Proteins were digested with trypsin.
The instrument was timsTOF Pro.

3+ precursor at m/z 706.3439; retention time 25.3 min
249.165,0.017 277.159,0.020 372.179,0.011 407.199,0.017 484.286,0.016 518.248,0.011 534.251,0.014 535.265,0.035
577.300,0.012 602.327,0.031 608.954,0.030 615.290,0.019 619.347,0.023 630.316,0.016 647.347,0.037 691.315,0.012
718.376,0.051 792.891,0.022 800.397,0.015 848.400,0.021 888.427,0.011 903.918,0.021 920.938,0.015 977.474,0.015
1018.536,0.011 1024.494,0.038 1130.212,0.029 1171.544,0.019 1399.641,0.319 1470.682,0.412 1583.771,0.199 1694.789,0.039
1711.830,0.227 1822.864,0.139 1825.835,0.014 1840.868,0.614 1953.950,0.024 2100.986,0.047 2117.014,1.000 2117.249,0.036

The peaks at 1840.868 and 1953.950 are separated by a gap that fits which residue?
The peaks are 113.082 apart, matching leucine or isoleucine (L/I) with residue mass 113.084.

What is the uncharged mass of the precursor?
The m/z less the proton mass (1.00728), all multiplied by 3, is 2116.010 Da.

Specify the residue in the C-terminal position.
Lysine (K)

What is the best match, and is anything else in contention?
YLEQLAPMFHSSHSVNEK - 0.99

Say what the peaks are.
b2	277.159
b4	534.251
a5	619.347
b5-NH3	630.316
b5	647.347
y12-H2O^2	691.315
b6	718.376
y7	800.397
y16^2	920.938
y17^2	977.474
y9	1024.494
y10	1171.544
y12	1399.641
y13	1470.682
y14	1583.771
y15-NH3	1694.789
y15	1711.830
y16-H2O	1822.864
y16	1840.868
y17	1953.950
p	2117.014

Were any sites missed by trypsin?
No.